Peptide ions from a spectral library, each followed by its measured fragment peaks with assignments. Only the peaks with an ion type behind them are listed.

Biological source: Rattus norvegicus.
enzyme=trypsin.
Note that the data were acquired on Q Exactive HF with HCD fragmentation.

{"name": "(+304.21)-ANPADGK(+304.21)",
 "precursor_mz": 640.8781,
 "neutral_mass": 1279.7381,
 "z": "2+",
 "mz": [508.342,490.295,376.252,791.459,305.215,773.413,348.257,623.370,451.320,462.300,658.384,905.503,630.390,694.406,587.348,830.436,284.125],
 "RelativeIntensity": [100,91,76,66,61,51,38,31,28,25,14,14,11,11,9,6,6],
 "label": ["y2","b2","b1","y5","whole tag","b5","a1","y3","y1","a2","b4","y6","a4","y4","b3","b6","int PAD"]}
Chance of being right: 0.99

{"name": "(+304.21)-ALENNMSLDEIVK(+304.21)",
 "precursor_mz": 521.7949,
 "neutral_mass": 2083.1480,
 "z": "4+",
 "mz": [451.320,550.389,376.251,489.336,618.379,846.464,732.422,245.077,173.129,305.214,201.124,829.438,316.150,348.256,229.118,229.093,358.161,461.341,1046.526,590.383],
 "RelativeIntensity": [100,49,45,42,32,26,22,17,15,9,9,9,8,7,6,6,5,5,4,4],
 "label": ["y1","y2","b1","b2","b3","b5","b4","int DE","int SL-CO","whole tag","int SL","b5-NH3","int SLD","a1","int LD","int NN","int LDE","a2","b7-H2O","a3"]}
Chance of being right: 0.99

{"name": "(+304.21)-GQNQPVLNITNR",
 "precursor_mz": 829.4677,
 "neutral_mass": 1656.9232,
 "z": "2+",
 "mz": [175.119,926.541,732.395,424.255,305.214,169.133,490.294,158.092,362.235,604.337,390.209,730.421,228.134,600.311,503.294,704.400,197.129,928.516,272.135],
 "RelativeIntensity": [100,56,53,29,27,25,24,22,21,21,19,17,16,15,14,14,13,13,13],
 "label": ["y1","y8","b4","int PVLN","whole tag","int PV-CO","b2","y1-NH3","b1","b3","y3","y6","int LN","y5-NH3","y4","a4","int PV","b6","y2-NH3"]}
Chance of being right: 0.99

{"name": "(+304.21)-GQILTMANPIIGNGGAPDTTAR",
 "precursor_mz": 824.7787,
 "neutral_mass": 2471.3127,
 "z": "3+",
 "mz": [603.379,490.294,448.251,799.500,716.463,183.149,1016.476,817.511,1129.560,660.331,211.144,175.119,1133.631,845.412,575.384,1019.589,959.455,699.436,948.551,1339.696,233.096,788.390,362.236,314.135,643.305],
 "RelativeIntensity": [100,78,59,56,56,55,54,50,31,31,27,23,20,19,19,17,13,12,12,12,10,10,10,10,9],
 "label": ["b3","b2","y4","b5-H2O","b4","int PI-CO","y11","b5","y12","y6","int PI","y1","b8","y9","a3","b7","y10","b4-NH3","b6","y14","int TM","y8","b1","int PDT","y6-NH3"]}
Chance of being right: 0.99

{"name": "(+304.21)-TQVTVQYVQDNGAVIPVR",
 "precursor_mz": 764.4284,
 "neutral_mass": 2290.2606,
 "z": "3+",
 "mz": [371.240,534.321,734.437,136.076,633.389,716.426,175.119,825.494,961.564,354.213,484.324,833.505,406.262,1068.579,228.134,940.521,711.451,815.495,583.393,169.134,605.394,173.129,1167.648,197.128,183.113,201.123,243.109,1051.554,358.135,287.098],
 "RelativeIntensity": [100,82,66,63,62,57,53,41,37,34,34,31,28,27,25,23,17,17,17,16,16,14,13,13,12,12,11,10,9,9],
 "label": ["y3","b2","b4","immonium Y","b3","b4-H2O","y1","y8","b6","y3-NH3","y4","b5","b1","y10","int QV","y9","y7","b5-H2O","y5","int PV-CO","a3","int VT-CO","y11","int PV","int VT-H2O","int VT","int NGA","y10-NH3","int QDN","int DNG"]}
Chance of being right: 0.99

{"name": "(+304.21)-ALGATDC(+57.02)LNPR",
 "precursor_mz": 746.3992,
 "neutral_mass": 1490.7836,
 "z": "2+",
 "mz": [659.330,376.252,255.145,175.119,272.172,369.188,305.214,348.257,833.469,617.395,546.358,489.336,1003.464,1116.547,499.299,158.093,388.165,274.122,993.501,386.215,774.356],
 "RelativeIntensity": [100,39,39,37,34,26,21,20,17,15,13,13,13,12,9,9,8,7,7,6,6],
 "label": ["y5","b1","y2-NH3","y1","y2","y3-NH3","whole tag","a1","b6","b4","b3","b2","y9","y10","y4","y1-NH3","int C(+57.02)LN","int C(+57.02)L","b7","y3","y6"]}
Chance of being right: 0.99